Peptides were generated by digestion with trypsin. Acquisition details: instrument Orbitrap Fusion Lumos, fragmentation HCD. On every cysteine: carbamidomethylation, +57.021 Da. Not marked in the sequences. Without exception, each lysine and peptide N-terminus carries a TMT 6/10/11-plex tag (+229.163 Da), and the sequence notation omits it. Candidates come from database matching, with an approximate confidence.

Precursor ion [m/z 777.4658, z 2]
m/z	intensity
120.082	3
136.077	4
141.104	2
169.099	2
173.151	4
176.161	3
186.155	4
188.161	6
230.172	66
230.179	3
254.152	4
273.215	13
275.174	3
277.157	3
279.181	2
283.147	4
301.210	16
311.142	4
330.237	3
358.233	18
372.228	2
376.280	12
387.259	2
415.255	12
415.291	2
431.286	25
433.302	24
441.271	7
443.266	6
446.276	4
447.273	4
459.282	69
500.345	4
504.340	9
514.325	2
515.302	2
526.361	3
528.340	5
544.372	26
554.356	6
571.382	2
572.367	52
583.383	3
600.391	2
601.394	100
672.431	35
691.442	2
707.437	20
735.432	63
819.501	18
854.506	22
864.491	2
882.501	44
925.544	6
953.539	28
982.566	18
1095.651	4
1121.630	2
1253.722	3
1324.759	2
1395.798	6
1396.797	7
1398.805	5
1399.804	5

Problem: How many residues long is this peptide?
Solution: The peptide is 11 residues long.

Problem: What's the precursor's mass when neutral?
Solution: 1552.917 Da, obtained as 2 × (m/z − 1.00728).

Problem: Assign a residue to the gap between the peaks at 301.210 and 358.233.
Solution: The spacing comes out at 57.023. That corresponds to glycine (G), residue mass 57.021.

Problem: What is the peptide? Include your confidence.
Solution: AGTIYFAPAGK (99%)

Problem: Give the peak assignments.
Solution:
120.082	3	imm. F
136.077	4	imm. Y
141.104	2	internal-AP-CO
169.099	2	internal-AP
173.151	4	?
176.161	3	?
186.155	4	?
188.161	6	?
230.172	66	cleaved tag
230.179	3	?
254.152	4	?
273.215	13	a(1)
275.174	3	?
277.157	3	internal-IY
279.181	2	?
283.147	4	internal-YF-CO
301.210	16	b(1)
311.142	4	internal-YF
330.237	3	a(2)
358.233	18	b(2)
372.228	2	?
376.280	12	y(1)
387.259	2	?
415.255	12	?
415.291	2	y(2)-H2O
431.286	25	a(3)
433.302	24	y(2)
441.271	7	b(3)-H2O
443.266	6	?
446.276	4	?
447.273	4	?
459.282	69	b(3)
500.345	4	?
504.340	9	y(3)
514.325	2	?
515.302	2	?
526.361	3	?
528.340	5	?
544.372	26	a(4)
554.356	6	b(4)-H2O
571.382	2	?
572.367	52	b(4)
583.383	3	y(4)-H2O
600.391	2	?
601.394	100	y(4)
672.431	35	y(5)
691.442	2	?
707.437	20	a(5)
735.432	63	b(5)
819.501	18	y(6)
854.506	22	a(6)
864.491	2	b(6)-H2O
882.501	44	b(6)
925.544	6	a(7)
953.539	28	b(7)
982.566	18	y(7)
1095.651	4	y(8)
1121.630	2	b(9)
1253.722	3	y(10)
1324.759	2	?
1395.798	6	?
1396.797	7	?
1398.805	5	?
1399.804	5	?

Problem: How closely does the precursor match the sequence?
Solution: The calculated m/z is 777.4582, so the error is +9.7 ppm.

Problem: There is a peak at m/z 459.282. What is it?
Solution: The ion b(3) accounts for m/z 459.282: the first 3 residues (AGT), charge 1+.

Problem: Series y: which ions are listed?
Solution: y1, y2, y3, y4, y5, y6, y7, y8 and y10.